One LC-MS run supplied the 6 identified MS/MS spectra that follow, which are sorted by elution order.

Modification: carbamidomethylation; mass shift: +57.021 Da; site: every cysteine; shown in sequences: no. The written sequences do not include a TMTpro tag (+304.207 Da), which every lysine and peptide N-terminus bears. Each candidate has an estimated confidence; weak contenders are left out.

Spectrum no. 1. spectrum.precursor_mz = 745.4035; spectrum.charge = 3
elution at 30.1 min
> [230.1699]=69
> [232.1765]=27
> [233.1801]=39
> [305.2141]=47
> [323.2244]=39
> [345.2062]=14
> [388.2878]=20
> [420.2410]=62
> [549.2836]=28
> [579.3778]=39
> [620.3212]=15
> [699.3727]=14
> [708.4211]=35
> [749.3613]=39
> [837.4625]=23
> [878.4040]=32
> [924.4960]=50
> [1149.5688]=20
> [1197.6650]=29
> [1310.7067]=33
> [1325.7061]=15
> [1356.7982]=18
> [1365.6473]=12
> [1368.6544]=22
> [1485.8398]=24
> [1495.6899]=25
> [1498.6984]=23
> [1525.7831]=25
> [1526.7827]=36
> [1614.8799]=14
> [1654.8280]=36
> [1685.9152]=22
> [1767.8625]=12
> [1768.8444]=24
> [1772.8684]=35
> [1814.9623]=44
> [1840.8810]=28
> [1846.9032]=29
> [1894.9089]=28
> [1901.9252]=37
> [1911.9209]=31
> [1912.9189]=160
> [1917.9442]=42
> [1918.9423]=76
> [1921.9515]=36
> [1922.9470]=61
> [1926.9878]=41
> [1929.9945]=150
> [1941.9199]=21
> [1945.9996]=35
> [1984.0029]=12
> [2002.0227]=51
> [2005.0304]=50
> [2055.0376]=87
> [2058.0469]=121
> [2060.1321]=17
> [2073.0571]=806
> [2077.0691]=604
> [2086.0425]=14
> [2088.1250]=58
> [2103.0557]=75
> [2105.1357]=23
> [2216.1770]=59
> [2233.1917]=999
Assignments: 579.3778 y2 +KQ | 708.4211 y3 +E | 837.4625 y4 +E | 924.4960 y5 +S | 1356.7982 y6 +K | 1485.8398 y7 +E | 1614.8799 y8 +E | 1685.9152 y9 +A | 1814.9623 y10 +E | 420.2410 b1 +D | 549.2836 b2 +E | 620.3212 b3 +A | 749.3613 b4 +E | 878.4040 b5 +E | 1310.7067 b6 +K | 699.3727 b7++ +S | 1526.7827 b8 +E | 2088.1250 b10 +EK | 2060.1321 a10 | 305.2141 intact tag
Assignment: DEAEEKSEEKQ - fairly high
Mods: only the fixed ones

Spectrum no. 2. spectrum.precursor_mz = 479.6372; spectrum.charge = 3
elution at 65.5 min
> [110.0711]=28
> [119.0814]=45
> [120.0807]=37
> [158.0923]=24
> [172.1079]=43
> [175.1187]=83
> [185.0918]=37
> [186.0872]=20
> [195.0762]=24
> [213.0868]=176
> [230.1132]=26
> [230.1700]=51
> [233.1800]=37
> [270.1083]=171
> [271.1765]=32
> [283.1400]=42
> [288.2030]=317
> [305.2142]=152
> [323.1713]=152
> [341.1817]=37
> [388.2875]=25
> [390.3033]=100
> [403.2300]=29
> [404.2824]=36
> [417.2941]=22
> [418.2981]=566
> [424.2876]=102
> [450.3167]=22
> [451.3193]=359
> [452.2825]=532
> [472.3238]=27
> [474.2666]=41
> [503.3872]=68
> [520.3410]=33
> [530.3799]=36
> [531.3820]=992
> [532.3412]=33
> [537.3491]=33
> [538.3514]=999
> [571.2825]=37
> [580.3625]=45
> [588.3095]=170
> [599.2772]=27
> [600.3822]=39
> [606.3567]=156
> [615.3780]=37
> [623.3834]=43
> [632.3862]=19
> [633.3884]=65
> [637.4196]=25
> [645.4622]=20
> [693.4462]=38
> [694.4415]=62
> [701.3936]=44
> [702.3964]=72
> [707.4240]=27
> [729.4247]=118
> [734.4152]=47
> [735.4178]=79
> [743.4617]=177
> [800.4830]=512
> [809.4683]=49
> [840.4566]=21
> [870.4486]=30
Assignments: 451.3193 y1 +K | 538.3514 y2 +S | 637.4196 y3 +V | 694.4415 y4 +G | 809.4683 y5 +D | 418.2981 b1 +L | 531.3820 b2 +L | 743.4617 b4 +PD | 800.4830 b5 +G | 520.3410 y2-H2O | 390.3033 a1 | 503.3872 a2 | 185.0918 internal PD-CO | 213.0868 internal PD | 270.1083 internal PDG | 305.2142 intact tag
Assignment: LLPDGVSK - high
Mods: only the fixed ones

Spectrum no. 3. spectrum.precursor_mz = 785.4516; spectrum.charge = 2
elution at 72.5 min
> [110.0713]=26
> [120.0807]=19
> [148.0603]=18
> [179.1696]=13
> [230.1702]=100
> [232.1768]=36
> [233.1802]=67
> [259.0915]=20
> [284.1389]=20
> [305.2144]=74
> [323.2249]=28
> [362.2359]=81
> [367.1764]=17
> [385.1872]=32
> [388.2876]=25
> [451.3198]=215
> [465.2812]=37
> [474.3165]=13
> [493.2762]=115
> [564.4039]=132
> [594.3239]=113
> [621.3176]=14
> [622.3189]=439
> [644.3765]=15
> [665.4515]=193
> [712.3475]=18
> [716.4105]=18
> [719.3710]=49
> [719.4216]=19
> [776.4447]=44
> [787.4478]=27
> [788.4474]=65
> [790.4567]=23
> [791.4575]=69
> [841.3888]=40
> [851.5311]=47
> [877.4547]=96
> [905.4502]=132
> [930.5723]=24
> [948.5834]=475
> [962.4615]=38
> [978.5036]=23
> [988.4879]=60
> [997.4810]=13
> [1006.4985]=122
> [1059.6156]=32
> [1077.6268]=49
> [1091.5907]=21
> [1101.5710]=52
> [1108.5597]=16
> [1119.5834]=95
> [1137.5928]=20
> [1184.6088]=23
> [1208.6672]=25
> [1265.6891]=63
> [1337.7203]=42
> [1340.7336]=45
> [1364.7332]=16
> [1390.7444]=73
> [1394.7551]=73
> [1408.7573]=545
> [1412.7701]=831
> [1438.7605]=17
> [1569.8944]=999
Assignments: 451.3198 y1 +K | 564.4039 y2 +L | 665.4515 y3 +T | 851.5311 y4 +W | 948.5834 y5 +P | 1077.6268 y6 +E | 1208.6672 y7 +M | 362.2359 b1 +G | 493.2762 b2 +M | 622.3189 b3 +E | 719.3710 b4 +P | 905.4502 b5 +W | 1006.4985 b6 +T | 1119.5834 b7 +L | 930.5723 y5-H2O | 1059.6156 y6-H2O | 988.4879 b6-H2O | 1101.5710 b7-H2O | 465.2812 a2 | 594.3239 a3 | 877.4547 a5 | 978.5036 a6 | 1091.5907 a7 | 776.4447 parent-H2O++ | 1569.8944 parent | 284.1389 internal PW | 367.1764 internal PWT-H2O | 385.1872 internal PWT | 305.2144 intact tag
Assignment: GMEPWTLK - high
Mods: only the fixed ones; Source protein: Electron transfer flavoprotein-ubiquinone oxidoreductase, mitochondrial (Etfdh, Q6UPE1)

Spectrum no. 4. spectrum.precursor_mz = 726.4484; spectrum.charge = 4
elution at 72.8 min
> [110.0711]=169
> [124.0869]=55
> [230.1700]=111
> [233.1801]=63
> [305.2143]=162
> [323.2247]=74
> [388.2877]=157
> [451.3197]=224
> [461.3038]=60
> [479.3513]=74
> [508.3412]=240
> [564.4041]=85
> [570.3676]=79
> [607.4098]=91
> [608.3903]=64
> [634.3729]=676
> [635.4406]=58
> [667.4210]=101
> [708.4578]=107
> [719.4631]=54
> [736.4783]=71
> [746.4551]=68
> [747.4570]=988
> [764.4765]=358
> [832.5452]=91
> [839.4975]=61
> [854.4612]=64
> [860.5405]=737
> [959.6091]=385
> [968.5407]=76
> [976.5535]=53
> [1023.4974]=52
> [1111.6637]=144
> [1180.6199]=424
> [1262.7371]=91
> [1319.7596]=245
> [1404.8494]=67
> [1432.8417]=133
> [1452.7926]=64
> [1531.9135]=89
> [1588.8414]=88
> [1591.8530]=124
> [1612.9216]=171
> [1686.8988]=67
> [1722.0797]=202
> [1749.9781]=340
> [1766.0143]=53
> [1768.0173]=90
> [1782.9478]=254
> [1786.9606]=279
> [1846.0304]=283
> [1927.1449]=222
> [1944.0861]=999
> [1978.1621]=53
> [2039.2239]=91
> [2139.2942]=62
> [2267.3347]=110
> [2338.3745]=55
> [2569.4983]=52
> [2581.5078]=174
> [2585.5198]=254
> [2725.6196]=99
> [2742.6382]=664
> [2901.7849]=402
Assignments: 451.3197 y1 +K | 564.4041 y2 +L | 635.4406 y3 +A | 764.4765 y4 +E | 1927.1449 b9 | 2139.2942 b11 +LV | 747.4570 y4-NH3 | 959.6091 y6-NH3 | 305.2143 intact tag
Assignment: SKQEALKNDLVEALK - fairly high
Mods: only the fixed ones; Source protein: F-actin-capping protein subunit beta (Capzb, Q5XI32)

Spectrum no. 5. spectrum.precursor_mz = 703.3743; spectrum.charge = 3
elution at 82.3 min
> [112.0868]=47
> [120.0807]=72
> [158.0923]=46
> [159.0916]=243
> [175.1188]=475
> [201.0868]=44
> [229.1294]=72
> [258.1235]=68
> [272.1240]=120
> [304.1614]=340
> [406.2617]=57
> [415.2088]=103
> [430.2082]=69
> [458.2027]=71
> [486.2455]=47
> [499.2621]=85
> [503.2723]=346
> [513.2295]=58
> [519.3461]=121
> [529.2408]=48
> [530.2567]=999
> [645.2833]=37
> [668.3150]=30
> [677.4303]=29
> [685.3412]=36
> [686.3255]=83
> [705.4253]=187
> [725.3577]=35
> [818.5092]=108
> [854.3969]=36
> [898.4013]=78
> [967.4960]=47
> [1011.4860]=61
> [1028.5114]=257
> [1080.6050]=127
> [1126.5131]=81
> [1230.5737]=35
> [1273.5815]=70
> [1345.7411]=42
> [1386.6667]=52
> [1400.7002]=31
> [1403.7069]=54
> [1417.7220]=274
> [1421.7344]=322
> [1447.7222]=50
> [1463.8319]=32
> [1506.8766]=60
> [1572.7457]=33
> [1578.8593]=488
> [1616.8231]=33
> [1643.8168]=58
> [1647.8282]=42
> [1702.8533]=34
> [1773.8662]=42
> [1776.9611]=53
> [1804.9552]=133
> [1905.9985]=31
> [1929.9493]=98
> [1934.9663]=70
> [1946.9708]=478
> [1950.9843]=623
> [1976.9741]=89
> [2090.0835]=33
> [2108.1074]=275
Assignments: 175.1188 y1 +R | 304.1614 y2 +E | 530.2567 y4 +PE | 645.2833 y5 +D | 1028.5114 y8 +INR | 1702.8533 y13 | 406.2617 b1 +T | 519.3461 b2 +L | 705.4253 b3 +W | 818.5092 b4 +L | 1080.6050 b6 +FD | 1463.8319 b9 +INR | 1578.8593 b10 +D | 1804.9552 b12 +PE | 967.4960 b13++ +E | 158.0923 y1-NH3 | 513.2295 y4-NH3 | 898.4013 y7-NH3 | 1011.4860 y8-NH3 | 1126.5131 y9-NH3 | 1273.5815 y10-NH3 | 1386.6667 y11-NH3 | 1572.7457 y12-NH3 | 677.4303 a3 | 1776.9611 a12 | 2108.1074 parent | 499.2621 internal DINR | 112.0868 imm. R-NH3 | 120.0807 imm. F | 159.0916 imm. W
Assignment: TLWLFDINRDPEER - high
Mods: only the fixed ones; Source protein: Arylsulfatase B (Arsb, P50430)

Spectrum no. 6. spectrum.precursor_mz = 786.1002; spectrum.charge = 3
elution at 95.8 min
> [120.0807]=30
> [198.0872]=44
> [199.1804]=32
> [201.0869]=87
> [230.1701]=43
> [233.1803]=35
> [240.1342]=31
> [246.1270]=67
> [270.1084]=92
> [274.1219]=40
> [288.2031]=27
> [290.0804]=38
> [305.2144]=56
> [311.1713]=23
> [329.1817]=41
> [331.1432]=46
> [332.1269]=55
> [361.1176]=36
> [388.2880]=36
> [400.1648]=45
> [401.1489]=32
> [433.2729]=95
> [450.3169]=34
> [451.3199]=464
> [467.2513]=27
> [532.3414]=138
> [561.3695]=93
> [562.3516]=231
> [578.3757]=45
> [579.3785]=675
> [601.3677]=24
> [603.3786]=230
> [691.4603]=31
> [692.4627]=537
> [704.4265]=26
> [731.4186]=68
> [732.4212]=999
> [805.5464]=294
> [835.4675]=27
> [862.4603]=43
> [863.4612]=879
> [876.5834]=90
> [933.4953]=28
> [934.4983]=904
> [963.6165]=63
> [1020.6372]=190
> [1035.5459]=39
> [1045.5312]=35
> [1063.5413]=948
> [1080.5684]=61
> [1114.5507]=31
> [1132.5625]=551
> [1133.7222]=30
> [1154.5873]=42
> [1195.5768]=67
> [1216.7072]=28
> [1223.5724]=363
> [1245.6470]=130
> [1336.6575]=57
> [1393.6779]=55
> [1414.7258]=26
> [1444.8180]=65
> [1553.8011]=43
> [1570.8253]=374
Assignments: 451.3199 y1 +K | 579.3785 y2 +Q | 692.4627 y3 +I | 805.5464 y4 +L | 876.5834 y5 +A | 963.6165 y6 +S | 1020.6372 y7 +G | 1133.7222 y8 +I | 433.2729 b1 +Q | 532.3414 b2 +V | 603.3786 b3 +A | 732.4212 b4 +E | 863.4612 b5 +M | 934.4983 b6 +A | 1063.5413 b7 +E | 1223.5724 b8 +C | 1336.6575 b9 +I | 1393.6779 b10 +G | 561.3695 y2-H2O | 562.3516 y2-NH3 | 1045.5312 b7-H2O | 704.4265 a4 | 835.4675 a5 | 1035.5459 a7 | 1195.5768 a8 | 201.0869 internal AE | 246.1270 internal CI-CO | 274.1219 internal CI | 290.0804 internal EC | 329.1817 internal IGSA | 331.1432 internal CIG | 332.1269 internal AEM | 361.1176 internal AEC | 305.2144 intact tag
Assignment: QVAEMAECIGSALIQK - high
Mods: only the fixed ones; Source protein: Long-chain-fatty-acid--CoA ligase 1 (Acsl1, P18163)

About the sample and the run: Species sampled: Rattus norvegicus. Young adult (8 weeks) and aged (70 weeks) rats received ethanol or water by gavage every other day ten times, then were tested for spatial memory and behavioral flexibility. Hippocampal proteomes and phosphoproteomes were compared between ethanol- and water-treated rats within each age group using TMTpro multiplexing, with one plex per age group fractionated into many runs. The sample: material: hippocampus; time: aged (70 weeks old at start); tmt mix: ethanol gavage and water gavage rats; fraction: 11. Digestion of the proteins employed trypsin. The data come from Q Exactive HF.